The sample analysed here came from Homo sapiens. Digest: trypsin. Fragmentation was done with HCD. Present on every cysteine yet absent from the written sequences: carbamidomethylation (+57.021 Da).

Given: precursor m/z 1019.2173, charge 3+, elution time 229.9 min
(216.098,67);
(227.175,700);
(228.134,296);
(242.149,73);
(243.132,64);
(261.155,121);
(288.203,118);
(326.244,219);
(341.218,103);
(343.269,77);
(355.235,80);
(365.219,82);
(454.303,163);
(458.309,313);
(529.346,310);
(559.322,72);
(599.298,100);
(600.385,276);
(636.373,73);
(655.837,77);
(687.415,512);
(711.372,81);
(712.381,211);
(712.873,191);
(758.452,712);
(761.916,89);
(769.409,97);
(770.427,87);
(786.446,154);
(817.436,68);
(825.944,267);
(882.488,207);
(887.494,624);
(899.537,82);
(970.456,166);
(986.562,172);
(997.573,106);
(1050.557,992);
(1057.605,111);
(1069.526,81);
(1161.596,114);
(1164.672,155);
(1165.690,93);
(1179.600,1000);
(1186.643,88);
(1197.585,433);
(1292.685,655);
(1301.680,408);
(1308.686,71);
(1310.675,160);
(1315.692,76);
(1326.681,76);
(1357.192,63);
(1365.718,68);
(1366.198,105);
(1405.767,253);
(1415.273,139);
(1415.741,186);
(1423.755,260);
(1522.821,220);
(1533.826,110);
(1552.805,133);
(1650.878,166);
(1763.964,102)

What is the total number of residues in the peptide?
28 residues.

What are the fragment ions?
288.203 y2, 458.309 y4, 529.346 y5, 600.385 y6, 687.415 y7, 758.452 y8, 887.494 y9, 1050.557 y10, 1179.600 y11, 1292.685 y12, 1405.767 y13, 1533.826 y14, 1301.680 y24 2+, 1365.718 y25 2+, 227.175 b2, 326.244 b3, 454.303 b4, 1164.672 b10, 1423.755 b13, 712.381 b13 2+, 1522.821 b14, 761.916 b14 2+, 1650.878 b15, 825.944 b15 2+, 1763.964 b16, 882.488 b16 2+, 1161.596 y11-H2O, 1357.192 y25-NH3 2+, 817.436 b15-NH3 2+, 216.098 int NT, 228.134 int VQ, 242.149 int QL, 243.132 int LE, 341.218 int IVQ, 355.235 int QLL

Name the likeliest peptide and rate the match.
LIVQPNTRLEGSDVQLLEYEASAAGLIR
Confidence: 99%

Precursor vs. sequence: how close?
Calculation gives m/z 1019.2189, hence an error of -1.6 ppm.

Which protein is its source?
Dipeptidyl peptidase 3 (DPP3, Q9NY33), residues 671 to 698.